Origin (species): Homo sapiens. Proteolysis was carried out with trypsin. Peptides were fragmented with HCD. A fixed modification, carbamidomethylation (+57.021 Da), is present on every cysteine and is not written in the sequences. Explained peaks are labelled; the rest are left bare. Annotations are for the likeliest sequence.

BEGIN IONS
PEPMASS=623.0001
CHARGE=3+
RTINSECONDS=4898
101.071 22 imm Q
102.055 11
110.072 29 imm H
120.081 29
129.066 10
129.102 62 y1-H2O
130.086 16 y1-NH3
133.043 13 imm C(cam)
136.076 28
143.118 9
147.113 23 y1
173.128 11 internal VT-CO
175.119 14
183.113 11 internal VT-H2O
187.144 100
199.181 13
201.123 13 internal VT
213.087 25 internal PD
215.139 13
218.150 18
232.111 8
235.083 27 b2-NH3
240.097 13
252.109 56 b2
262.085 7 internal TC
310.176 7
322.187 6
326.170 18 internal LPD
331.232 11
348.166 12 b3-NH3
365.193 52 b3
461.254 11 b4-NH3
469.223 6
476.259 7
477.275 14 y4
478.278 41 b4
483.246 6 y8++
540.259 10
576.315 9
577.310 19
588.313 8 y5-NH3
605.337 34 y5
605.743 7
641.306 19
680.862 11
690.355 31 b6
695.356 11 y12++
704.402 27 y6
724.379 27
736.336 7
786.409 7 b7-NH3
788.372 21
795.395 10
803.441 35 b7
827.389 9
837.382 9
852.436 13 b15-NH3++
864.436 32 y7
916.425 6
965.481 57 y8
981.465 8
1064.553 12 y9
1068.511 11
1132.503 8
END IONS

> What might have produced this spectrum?
1. NHLLPDIVTCVQSSRK - near certain

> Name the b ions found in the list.
b2, b3, b4, b6 and b7.

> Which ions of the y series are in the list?
y1, y4, y5, y6, y7, y8, y9 and y12.